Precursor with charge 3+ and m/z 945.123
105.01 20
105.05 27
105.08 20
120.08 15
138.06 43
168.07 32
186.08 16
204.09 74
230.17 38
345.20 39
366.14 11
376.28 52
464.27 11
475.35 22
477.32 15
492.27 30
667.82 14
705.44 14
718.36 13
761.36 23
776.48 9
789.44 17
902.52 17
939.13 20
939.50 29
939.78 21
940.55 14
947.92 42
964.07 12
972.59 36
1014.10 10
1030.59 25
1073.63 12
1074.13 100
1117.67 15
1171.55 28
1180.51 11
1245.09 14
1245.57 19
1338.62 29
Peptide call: [TMT6plex]-DFPEYTFAIADEEDYATEVK[TMT6plex] with a sodium ion in place of a proton (+21.982 Da); the site is not settled
Probability: 40%
Fragment annotation:
105.01 20 unknown
105.05 27 unknown
105.08 20 unknown
120.08 15 immonium F
138.06 43 unknown
168.07 32 unknown
186.08 16 unknown
204.09 74 unknown
230.17 38 intact tag
345.20 39 b1
366.14 11 unknown
376.28 52 y1
464.27 11 a2
475.35 22 y2
477.32 15 unknown
492.27 30 b2
667.82 14 y9^2
705.44 14 y4
718.36 13 b4
761.36 23 unknown
776.48 9 y5
789.44 17 unknown
902.52 17 unknown
939.13 20 precursor-H2O^3
939.50 29 unknown
939.78 21 unknown
940.55 14 unknown
947.92 42 unknown
964.07 12 unknown
972.59 36 unknown
1014.10 10 unknown
1030.59 25 unknown
1073.63 12 unknown
1074.13 100 unknown
1117.67 15 unknown
1171.55 28 y18^2
1180.51 11 unknown
1245.09 14 y19^2
1245.57 19 unknown
1338.62 29 unknown

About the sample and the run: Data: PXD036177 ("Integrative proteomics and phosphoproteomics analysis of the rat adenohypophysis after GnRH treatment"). The material is from Rattus norvegicus. Protease: trypsin. The mass spectrometer used was Q Exactive HF, with HCD as the fragmentation method.